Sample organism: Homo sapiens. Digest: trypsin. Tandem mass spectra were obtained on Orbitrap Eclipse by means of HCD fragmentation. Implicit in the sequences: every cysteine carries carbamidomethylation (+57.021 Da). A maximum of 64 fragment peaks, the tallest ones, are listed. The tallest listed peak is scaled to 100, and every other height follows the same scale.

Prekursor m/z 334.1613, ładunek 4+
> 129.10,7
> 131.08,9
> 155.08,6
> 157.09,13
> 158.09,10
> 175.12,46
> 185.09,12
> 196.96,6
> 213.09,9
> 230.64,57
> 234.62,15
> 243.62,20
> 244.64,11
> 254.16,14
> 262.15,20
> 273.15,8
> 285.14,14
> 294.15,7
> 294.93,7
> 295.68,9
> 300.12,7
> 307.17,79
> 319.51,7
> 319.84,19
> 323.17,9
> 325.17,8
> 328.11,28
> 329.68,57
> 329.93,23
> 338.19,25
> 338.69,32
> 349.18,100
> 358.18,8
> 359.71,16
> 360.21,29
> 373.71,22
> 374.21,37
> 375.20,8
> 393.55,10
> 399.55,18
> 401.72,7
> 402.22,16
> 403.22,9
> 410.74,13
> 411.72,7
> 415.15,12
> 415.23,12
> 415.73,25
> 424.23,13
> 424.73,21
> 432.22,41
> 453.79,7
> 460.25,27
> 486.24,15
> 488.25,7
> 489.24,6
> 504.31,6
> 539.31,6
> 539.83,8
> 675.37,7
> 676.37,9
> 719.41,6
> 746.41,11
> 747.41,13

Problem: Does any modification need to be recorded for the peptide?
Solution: No, none to report.

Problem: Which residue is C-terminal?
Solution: Arginine (R)

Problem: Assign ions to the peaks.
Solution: 175.12 y1; 375.20 y3; 432.22 y4; 285.14 y5++; 411.72 y7++; 460.25 y8++; 307.17 y8+++; 185.09 b2; 300.12 b3; 415.15 b4; 158.09 y1-NH3; 157.09 a2; 328.11 int(PDD)

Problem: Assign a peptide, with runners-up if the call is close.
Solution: SPDDPRPHGAER
Assignment confidence: confident, 99%

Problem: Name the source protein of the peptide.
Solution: AP-5 complex subunit sigma-1 (AP5S1, Q9NUS5), residues 34 to 45.